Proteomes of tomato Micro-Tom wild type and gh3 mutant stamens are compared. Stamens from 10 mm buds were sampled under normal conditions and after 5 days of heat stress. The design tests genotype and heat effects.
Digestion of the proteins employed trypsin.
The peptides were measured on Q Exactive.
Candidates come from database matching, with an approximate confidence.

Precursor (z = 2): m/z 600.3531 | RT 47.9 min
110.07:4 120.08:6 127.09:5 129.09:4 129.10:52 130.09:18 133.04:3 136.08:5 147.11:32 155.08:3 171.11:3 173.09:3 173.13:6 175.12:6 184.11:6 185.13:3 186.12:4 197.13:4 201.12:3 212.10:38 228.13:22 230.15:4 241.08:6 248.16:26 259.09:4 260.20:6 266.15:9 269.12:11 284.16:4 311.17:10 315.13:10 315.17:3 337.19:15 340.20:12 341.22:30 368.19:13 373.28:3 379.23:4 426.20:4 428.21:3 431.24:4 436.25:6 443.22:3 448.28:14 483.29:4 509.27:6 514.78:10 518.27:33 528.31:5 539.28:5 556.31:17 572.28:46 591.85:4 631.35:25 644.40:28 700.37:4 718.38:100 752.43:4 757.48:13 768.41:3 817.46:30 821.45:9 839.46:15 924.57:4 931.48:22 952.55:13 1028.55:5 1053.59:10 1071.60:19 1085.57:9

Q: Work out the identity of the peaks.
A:
- 147.11: y1 +K
- 248.16: y2 +T
- 448.28: y4 +SL
- 644.40: y6 +PV
- 757.48: y7 +L
- 1071.60: y10 +GEQ
- 186.12: b2 +KG
- 315.17: b3 +E
- 443.22: b4 +Q
- 556.31: b5 +L
- 752.43: b7 +PV
- 839.46: b8 +S
- 952.55: b9 +L
- 1053.59: b10 +T
- 129.10: y1-H2O
- 130.09: y1-NH3
- 230.15: y2-H2O
- 426.20: b4-NH3
- 539.28: b5-NH3
- 821.45: b8-H2O
- 528.31: a5
- 591.85: precursor-NH3(2+)
- 266.15: int PVS-H2O
- 284.16: int PVS
- 315.13: int GEQ
- 428.21: int GEQL

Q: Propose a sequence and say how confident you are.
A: KGEQLPVSLTK (99%)
Probable second peptide in the scan: IGPNVSISANAR, charge 2, m/z 599.83; its peaks: b2 171.11, y1 175.12, y5 518.27, y6 631.35, y7 718.38, y8 817.46, y10 1028.55, y11 1085.57